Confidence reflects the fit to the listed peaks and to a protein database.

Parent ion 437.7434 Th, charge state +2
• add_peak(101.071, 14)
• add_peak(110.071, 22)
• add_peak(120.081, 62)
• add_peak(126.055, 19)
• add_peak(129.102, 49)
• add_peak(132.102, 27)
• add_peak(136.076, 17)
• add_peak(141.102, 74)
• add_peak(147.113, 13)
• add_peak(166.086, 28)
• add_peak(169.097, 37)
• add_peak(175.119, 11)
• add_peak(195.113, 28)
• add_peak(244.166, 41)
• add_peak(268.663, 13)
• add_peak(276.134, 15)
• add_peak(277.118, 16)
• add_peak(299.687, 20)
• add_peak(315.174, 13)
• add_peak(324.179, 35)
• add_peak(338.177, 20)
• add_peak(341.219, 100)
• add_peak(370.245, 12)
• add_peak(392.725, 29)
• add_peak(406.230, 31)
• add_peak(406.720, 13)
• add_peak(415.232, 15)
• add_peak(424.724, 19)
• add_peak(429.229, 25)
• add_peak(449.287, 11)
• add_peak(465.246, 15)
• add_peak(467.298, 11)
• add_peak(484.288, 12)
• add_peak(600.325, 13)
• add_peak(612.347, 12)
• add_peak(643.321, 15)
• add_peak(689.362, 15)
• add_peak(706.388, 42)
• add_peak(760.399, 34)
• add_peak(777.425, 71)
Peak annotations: 166.09 -> y1+ +F, 706.39 -> y6+, 777.43 -> y7+ +A, 169.10 -> b2+ +PA, 467.30 -> b5+ +GKL, 276.13 -> y2-H2O+, 277.12 -> y2-NH3+, 689.36 -> y6-NH3+, 760.40 -> y7-NH3+, 449.29 -> b5-H2O+, 141.10 -> a2+, 429.23 -> precursor-NH3++, 370.25 -> AGKL internal, 484.29 -> KLNQ internal, 101.07 -> imm. Q, 120.08 -> imm. F
Top candidate: PAGKLNQF
Chance of being right: 99%
PTMs: none
Calculated mass: 873.4709 Da
Error: +1.6 ppm
Bond coverage: 4 of 7
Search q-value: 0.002
Protein: Chitobiosyldiphosphodolichol beta-mannosyltransferase (ALG1, Q9BT22)
Protein's organism: Homo sapiens

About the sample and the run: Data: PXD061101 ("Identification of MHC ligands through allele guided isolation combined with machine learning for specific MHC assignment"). Organism of origin: Homo sapiens. The sample: strain: LP-1; material: cell line MHC class I immunopeptides; extract: 35% acetonitrile C18 elution. Digestion: none; peptides measured without protease treatment. How were the spectra acquired? On Q Exactive, using HCD.